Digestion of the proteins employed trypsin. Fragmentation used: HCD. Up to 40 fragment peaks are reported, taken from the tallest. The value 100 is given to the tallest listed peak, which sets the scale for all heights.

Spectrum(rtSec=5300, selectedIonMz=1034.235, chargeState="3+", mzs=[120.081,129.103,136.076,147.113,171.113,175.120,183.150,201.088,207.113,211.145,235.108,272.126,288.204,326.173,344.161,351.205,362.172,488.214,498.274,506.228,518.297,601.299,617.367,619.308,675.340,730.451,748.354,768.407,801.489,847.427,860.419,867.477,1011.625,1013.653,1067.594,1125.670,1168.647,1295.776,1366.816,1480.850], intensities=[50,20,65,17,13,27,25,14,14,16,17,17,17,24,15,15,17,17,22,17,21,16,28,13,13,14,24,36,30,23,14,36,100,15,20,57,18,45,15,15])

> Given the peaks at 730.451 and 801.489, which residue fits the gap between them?
Here the gap is 71.038, a match for alanine (A) with its residue mass of 71.037.

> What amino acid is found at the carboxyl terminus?
R, arginine.

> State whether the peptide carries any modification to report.
No.

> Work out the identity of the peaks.
175.120 [y1 +R]; 288.204 [y2 +L]; 518.297 [y4 +TE]; 617.367 [y5 +V]; 730.451 [y6 +I]; 801.489 [y7 +A]; 1011.625 [y9 +PI]; 1125.670 [y10 +N]; 1295.776 [y12 +GL]; 1366.816 [y13 +A]; 1480.850 [y14 +N]; 235.108 [b2 +SF]; 506.228 [b5 +AEA]; 619.308 [b6 +L]; 748.354 [b7 +E]; 847.427 [b8 +V]; 1168.647 [y22-NH3 2+]; 488.214 [b5-H2O]; 601.299 [b6-H2O]; 207.113 [a2]; 171.113 [internal GL]; 183.150 [internal PI-CO]; 201.088 [internal AE]; 211.145 [internal PI]; 272.126 [internal AEA]; 344.161 [internal PYT-H2O]; 362.172 [internal PYT]; 675.340 [internal PYTLAE]; 120.081 [Imm-F]; 136.076 [Imm-Y]

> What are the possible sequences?
SFAEALEVVPYTLAENAGLNPIAIVTELR
Estimated confidence: fairly confident

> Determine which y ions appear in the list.
y1, y2, y4, y5, y6, y7, y9, y10, y12, y13 and y14.

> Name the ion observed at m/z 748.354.
m/z 748.354: b7, the first 7 residues (SFAEALE), charge 1+.

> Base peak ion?
The ion at m/z 1011.625 is y9, corresponding to the last 9 residues (PIAIVTELR), charge 1+.